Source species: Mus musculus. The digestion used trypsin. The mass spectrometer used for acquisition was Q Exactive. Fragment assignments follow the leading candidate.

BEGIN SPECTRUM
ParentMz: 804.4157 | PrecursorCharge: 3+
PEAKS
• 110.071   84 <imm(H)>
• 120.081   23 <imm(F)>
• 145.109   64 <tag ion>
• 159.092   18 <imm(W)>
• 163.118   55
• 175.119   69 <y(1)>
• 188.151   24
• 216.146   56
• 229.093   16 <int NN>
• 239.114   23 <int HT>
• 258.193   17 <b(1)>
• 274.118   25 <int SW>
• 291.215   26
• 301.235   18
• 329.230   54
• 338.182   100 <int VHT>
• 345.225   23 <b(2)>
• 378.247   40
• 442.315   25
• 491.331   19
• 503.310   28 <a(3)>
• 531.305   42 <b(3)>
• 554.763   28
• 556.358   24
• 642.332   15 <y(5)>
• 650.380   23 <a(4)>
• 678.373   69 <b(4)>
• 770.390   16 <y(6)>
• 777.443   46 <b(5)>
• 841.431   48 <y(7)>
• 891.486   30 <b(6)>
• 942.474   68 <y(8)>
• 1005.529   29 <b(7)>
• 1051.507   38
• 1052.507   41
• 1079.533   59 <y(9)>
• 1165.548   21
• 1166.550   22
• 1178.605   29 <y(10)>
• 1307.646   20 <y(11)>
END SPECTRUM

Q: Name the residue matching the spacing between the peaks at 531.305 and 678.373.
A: The observed gap, 147.068, agrees with the residue mass of phenylalanine (F), 147.068.

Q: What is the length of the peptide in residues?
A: 19 residues in total.

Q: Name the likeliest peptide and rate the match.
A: [+144.1021]-ISWFVNNVEVHTAQTQTHR (confident)

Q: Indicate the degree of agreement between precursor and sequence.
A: From the calculated m/z, 804.4161, an error of -0.5 ppm follows.

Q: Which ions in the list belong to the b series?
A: b1, b2, b3, b4, b5, b6 and b7.

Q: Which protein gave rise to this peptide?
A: Immunoglobulin heavy constant gamma 2A (Ighg2a, P01865), residues 157 to 175; the same sequence is also encoded elsewhere (other genes: 9).